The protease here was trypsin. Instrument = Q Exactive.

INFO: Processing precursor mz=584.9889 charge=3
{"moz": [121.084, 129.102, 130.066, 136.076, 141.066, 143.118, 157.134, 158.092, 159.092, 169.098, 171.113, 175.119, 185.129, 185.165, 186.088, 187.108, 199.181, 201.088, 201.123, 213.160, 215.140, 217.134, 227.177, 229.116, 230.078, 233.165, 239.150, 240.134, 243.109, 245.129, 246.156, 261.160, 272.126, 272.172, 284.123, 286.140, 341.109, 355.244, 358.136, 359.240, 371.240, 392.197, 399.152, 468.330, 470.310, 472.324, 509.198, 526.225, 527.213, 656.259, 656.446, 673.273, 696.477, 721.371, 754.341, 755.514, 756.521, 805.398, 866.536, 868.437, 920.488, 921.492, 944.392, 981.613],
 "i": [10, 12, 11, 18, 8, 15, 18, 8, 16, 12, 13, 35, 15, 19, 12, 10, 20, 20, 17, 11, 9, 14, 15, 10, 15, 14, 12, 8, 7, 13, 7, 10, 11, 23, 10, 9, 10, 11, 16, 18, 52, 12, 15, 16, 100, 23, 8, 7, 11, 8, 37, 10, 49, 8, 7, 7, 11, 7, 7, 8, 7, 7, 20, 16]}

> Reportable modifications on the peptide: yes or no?
Nope.

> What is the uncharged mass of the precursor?
1751.945 Da. Working: subtract the proton mass 1.00728 from the m/z, then multiply by 3.

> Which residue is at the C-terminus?
It is proline (P).

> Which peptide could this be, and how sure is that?
ANGDSVEVGDLLLVVRP
ID confidence: 99%

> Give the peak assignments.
{"158.092": "a2", "186.088": "b2", "243.109": "b3", "272.126": "internal VGD", "272.172": "y2", "286.140": "internal EVG", "341.109": "b4-17", "355.244": "internal VVR", "358.136": "b4", "371.240": "y3", "468.330": "internal LVVR", "470.310": "y4", "526.225": "b6-18", "527.213": "b6-17", "656.259": "b7-17", "673.273": "b7", "696.477": "y6", "754.341": "b8-18", "944.392": "b10", "981.613": "y9"}

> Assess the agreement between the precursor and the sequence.
Calculated m/z 584.9879 implies an error of +1.8 ppm.

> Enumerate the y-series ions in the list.
y2, y3, y4, y6 and y9.